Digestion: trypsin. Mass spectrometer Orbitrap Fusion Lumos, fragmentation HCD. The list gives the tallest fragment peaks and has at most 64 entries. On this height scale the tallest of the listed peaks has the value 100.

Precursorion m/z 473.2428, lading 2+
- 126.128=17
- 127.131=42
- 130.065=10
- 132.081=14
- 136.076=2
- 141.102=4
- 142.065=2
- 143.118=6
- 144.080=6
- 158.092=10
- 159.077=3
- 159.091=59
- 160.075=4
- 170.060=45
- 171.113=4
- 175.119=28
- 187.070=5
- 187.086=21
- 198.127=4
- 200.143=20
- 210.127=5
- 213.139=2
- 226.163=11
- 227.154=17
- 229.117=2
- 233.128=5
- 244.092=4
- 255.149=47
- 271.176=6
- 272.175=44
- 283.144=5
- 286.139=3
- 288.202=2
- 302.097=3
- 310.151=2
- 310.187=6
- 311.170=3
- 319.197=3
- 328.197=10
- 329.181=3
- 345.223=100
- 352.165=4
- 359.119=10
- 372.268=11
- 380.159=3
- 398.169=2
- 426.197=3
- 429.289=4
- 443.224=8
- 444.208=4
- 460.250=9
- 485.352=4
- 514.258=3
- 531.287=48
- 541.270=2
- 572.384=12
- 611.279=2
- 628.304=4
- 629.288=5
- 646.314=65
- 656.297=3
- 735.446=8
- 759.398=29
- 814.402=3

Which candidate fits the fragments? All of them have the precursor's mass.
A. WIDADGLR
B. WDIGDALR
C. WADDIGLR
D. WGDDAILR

A, namely WIDADGLR. Series b and y, matched ions: 7 for A, 4 for B, 4 for C and 3 for D.

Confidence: confident, 99%
Peaks accounted for: int GL-CO (143.12), y1-NH3 (158.09), int DA-CO (159.08), W immonium (159.09), int GL (171.11), y1 (175.12), int DA (187.07), int ID (229.12), int ADG (244.09), y2-NH3 (271.18), a2 (272.18), int DGL (286.14), y2 (288.20), int DAD (302.10), y3-NH3 (328.20), y3 (345.22), int DADG (359.12), y4-NH3 (443.22), y4 (460.25), y5-NH3 (514.26), y5 (531.29), y6-H2O (628.30), y6-NH3 (629.29), y6 (646.31), y7 (759.40)